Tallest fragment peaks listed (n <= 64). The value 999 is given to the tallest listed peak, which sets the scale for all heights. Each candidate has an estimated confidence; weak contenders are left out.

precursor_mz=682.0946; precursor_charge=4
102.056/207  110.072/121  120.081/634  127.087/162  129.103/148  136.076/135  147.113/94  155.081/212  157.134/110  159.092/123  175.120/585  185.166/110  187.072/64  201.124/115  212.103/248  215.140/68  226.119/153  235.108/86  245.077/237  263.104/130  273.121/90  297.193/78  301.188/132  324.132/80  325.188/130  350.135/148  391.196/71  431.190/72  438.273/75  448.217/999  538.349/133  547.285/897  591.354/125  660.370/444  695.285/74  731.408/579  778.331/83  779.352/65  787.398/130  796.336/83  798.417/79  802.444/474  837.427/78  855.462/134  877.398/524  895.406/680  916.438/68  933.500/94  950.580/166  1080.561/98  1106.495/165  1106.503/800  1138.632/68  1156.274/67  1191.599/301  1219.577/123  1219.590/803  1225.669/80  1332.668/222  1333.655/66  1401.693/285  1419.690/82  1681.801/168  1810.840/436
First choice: DAHYHATVPNIISFDEIAAIVGTDR
Confidence: 0.99
Chemical formula: C121H185N33O39 | Precursor error: -0.5 ppm | Bonds covered: 17 of 24 | Source protein: CCDC81 HU domain-containing protein (Tb11.01.2570, Q383J9) | Location: 115-139 | Neutral mass: 2724.349 Da | Order not shown by the fragments: D1-A2, Y4-A6, P9-N10, S13-D15, T23-D24
Fragment assignments: 102.056: immonium E, 110.072: immonium H, 120.081: immonium F, 136.076: immonium Y, 175.120: y1, 187.072: b2, 201.124: int TV, 212.103: int PN, 235.108: int SF, 245.077: int DE, 263.104: int FD, 273.121: y2-NH3, 324.132: b3, 325.188: int PNI, 350.135: int SFD, 391.196: y3, 431.190: y4-NH3, 438.273: int PNII, 448.217: y4, 547.285: y5, 660.370: y6, 695.285: b6, 731.408: y7, 778.331: b7-H2O, 796.336: b7, 802.444: y8, 877.398: b8-H2O, 895.406: b8, 1106.503: b10, 1191.599: a11, 1219.590: b11, 1332.668: b12, 1401.693: b13-H2O, 1681.801: b15, 1810.840: b16

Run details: The sample was obtained from Trypanosoma brucei. Protease used: trypsin. MS used: Q Exactive. Peaks come from MaxQuant's processed lists, in which most multiply charged fragments are given as 1+.